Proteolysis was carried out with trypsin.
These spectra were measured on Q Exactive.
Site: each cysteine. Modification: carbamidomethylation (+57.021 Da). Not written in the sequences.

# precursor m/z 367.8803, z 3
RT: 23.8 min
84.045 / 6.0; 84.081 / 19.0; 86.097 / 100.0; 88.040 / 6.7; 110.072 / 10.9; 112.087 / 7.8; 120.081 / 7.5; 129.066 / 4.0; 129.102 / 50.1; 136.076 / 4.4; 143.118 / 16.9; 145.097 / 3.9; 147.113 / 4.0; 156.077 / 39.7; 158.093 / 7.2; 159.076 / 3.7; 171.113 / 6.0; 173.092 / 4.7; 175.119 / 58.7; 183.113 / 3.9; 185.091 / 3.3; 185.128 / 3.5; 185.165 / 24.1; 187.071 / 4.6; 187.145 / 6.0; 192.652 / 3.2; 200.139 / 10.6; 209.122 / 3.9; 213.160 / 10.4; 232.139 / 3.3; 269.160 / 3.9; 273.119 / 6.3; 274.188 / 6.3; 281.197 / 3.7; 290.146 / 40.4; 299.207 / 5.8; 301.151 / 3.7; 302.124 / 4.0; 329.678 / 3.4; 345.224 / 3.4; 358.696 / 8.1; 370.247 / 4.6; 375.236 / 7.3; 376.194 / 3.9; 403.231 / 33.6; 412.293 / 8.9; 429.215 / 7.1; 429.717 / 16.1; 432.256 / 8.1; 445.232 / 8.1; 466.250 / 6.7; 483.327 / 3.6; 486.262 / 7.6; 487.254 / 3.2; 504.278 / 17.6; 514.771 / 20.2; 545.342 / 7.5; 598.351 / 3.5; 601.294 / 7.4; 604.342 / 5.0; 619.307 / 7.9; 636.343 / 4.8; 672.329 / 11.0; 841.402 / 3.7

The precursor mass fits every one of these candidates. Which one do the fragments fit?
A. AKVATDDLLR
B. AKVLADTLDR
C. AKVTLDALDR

B = AKVLADTLDR. How many b and y ions does each candidate match? 4 for A, 10 for B and 5 for C.

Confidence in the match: 99%
Matched peaks: immonium L/I at 86.097, y(1) at 175.119, y(2) at 290.146, y(3) at 403.231, int(VL-CO) at 185.165, immonium K-NH3 at 84.081, y(4) at 504.278, y(6)-H2O at 672.329, b(2) at 200.139, int(VL) at 213.160, b(4) at 412.293, y(5) at 619.307, immonium R-NH3 at 112.087, y(4)-H2O at 486.262, y(5)-H2O at 601.294, y(1)-NH3 at 158.093, immonium D at 88.040, y(2)-NH3 at 273.119, b(3) at 299.207, int(AD) at 187.071, b(2)-NH3 at 183.113, b(3)-H2O at 281.197, int(AD-CO) at 159.076, y(5)-H2O(2+) at 301.151, b(5) at 483.327, int(LA) at 185.128, b(6) at 598.351, y(4)-NH3 at 487.254